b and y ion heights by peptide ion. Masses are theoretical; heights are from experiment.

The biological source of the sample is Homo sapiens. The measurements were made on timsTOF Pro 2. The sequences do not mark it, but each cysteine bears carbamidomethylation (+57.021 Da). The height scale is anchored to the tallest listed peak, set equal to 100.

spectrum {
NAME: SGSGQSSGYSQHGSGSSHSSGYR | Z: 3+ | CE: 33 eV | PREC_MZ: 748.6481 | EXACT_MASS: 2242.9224
m/z (Th);Abund %;ion
232.093;65;b3
338.182;61;y2
417.173;52;b5
469.210;38;y9^2
482.236;26;y4
541.237;22;y11^2
569.268;88;y5
609.766;61;y12^2
648.258;45;b8
682.777;13;b15^2
706.327;100;y6
717.311;78;y14^2
798.843;53;y15^2
827.354;12;y16^2
870.870;43;y17^2
914.386;30;y18^2
937.412;11;y9
978.415;25;y19^2
1006.926;11;y20^2
1024.444;43;y10
1050.442;12;y21^2
1081.466;65;y11
}

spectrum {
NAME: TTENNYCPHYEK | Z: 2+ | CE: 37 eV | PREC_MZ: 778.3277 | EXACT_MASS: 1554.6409
m/z (Th);Abund %;ion
276.155;48;y2
439.219;76;y3
560.231;90;b5
576.278;100;y4
673.330;68;y5
723.294;30;b6
833.361;61;y6
996.424;32;y7
1117.437;15;b9
1224.510;30;y9
1353.553;62;y10
}

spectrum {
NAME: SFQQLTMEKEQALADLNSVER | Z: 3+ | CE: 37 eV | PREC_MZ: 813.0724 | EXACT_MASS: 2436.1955
m/z (Th);Abund %;ion
490.262;22;y4
491.225;78;b4
604.305;81;y5
604.309;32;b5
717.389;34;y6
767.882;15;b13^2
801.410;59;y14^2
832.416;74;y7
866.930;57;y15^2
903.453;16;y8
917.454;49;y16^2
973.996;40;y17^2
1016.537;100;y9
1038.026;91;y18^2
1087.574;35;y10
1093.535;51;b9
1102.055;15;y19^2
1215.633;15;y11
}

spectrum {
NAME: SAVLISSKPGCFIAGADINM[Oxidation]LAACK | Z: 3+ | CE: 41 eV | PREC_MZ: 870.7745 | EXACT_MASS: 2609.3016
m/z (Th);Abund %;ion
258.145;80;b3
307.143;32;y2
371.229;83;b4
378.181;54;y3
449.218;51;y4
468.736;29;y8^2
484.313;17;b5
561.768;52;y10^2
562.302;15;y5
571.345;31;b6
590.278;93;y11^2
625.797;57;y12^2
709.337;35;y6
786.472;13;b8
823.380;56;y7
912.926;46;y17^2
936.464;77;y8
976.973;64;y18^2
1051.491;12;y9
1064.005;63;y20^2
1100.577;12;b11
1120.547;83;y21^2
1122.528;27;y10
1177.089;100;y22^2
1179.550;69;y11
1232.605;14;b24^2
1247.645;44;b12
1250.587;70;y12
1360.729;51;b13
1510.739;51;y14
1674.852;49;b17
}

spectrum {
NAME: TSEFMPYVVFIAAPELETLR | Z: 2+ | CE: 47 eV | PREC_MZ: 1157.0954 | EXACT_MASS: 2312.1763
m/z (Th);Abund %;ion
465.198;79;b4
596.238;24;b5
857.473;76;y7
928.510;52;y8
955.423;100;b8
999.547;50;y9
1259.699;24;y11
1314.644;29;b11
1358.768;93;y12
1385.681;36;b12
}

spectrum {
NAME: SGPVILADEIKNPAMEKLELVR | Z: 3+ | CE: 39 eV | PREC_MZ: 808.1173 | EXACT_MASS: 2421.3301
m/z (Th);Abund %;ion
341.182;100;b4
387.271;28;y3
443.771;9;y7^2
454.266;21;b5
509.292;71;y8^2
516.314;38;y4
544.810;50;y9^2
562.322;39;b11^2
567.350;37;b6
593.337;77;y10^2
629.398;57;y5
638.387;39;b7
650.358;22;y11^2
714.406;35;y12^2
757.493;32;y6
770.948;21;y13^2
835.469;25;y14^2
882.457;22;b9
886.536;9;y7
892.982;49;y15^2
928.501;62;y16^2
985.043;80;y17^2
995.541;22;b10
1017.576;23;y8
1041.585;78;y18^2
1088.613;19;y9
1091.119;59;y19^2
1123.636;21;b11
1139.646;9;y20^2
1185.666;22;y10
1237.679;26;b12
1299.709;30;y11
1427.804;13;y12
}

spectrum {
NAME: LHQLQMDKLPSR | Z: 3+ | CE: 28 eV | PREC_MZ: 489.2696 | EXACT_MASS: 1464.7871
m/z (Th);Abund %;ion
251.150;14;b2
359.204;100;y3
379.209;36;b3
472.288;53;y4
492.293;49;b4
497.761;33;b8^2
544.300;36;y9^2
600.383;72;y5
608.329;30;y10^2
620.352;22;b5
646.345;24;b11^2
676.859;26;y11^2
715.410;10;y6
846.450;47;y7
866.419;21;b7
974.509;27;y8
}

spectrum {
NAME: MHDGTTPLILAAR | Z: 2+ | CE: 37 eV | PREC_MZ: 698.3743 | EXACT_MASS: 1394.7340
m/z (Th);Abund %;ion
269.107;53;b2
384.134;87;b3
430.277;43;y4
441.155;63;b4
542.203;44;b5
643.250;26;b6
656.445;11;y6
753.498;100;y7
853.387;85;b8
854.546;55;y8
955.594;29;y9
966.471;42;b9
1012.615;92;y10
1127.642;61;y11
}

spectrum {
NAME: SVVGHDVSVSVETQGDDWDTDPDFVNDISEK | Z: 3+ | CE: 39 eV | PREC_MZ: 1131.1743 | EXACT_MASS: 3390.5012
m/z (Th);Abund %;ion
286.176;40;b3
363.187;45;y3
582.283;84;y10^2
591.298;22;y5
598.301;10;b12^2
694.352;46;b7
705.341;26;y6
712.854;39;b14^2
747.833;39;y13^2
781.384;10;b8
804.410;15;y7
840.873;93;y14^2
856.392;37;b17^2
880.452;24;b9
951.478;11;y8
955.900;21;y16^2
967.484;54;b10
984.411;40;y17^2
1006.945;50;b19^2
1048.440;37;y18^2
1057.469;12;b20^2
1066.505;64;y9
1066.553;36;b11
1098.964;10;y19^2
1114.983;48;b21^2
1163.485;12;y20^2
1163.509;47;b22^2
1163.558;100;y10
1195.595;11;b12
1221.022;11;b23^2
1256.535;69;y22^2
1278.585;54;y11
1294.557;10;b24^2
1344.091;62;b25^2
1349.586;78;y24^2
1379.633;42;y12
1399.120;33;y25^2
1424.702;27;b14
1458.626;12;b27^2
1494.659;26;y13
1515.168;65;b28^2
1558.684;28;b29^2
1623.205;10;b30^2
}

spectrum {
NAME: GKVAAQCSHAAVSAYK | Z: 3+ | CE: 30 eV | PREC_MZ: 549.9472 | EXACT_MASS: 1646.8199
m/z (Th);Abund %;ion
467.243;30;y9^2
468.245;28;y4
541.264;82;b11^2
567.314;14;y5
611.288;30;y11^2
638.351;29;y6
646.806;16;y12^2
682.325;100;y13^2
709.388;34;y7
846.447;50;y8
1093.510;16;y10
}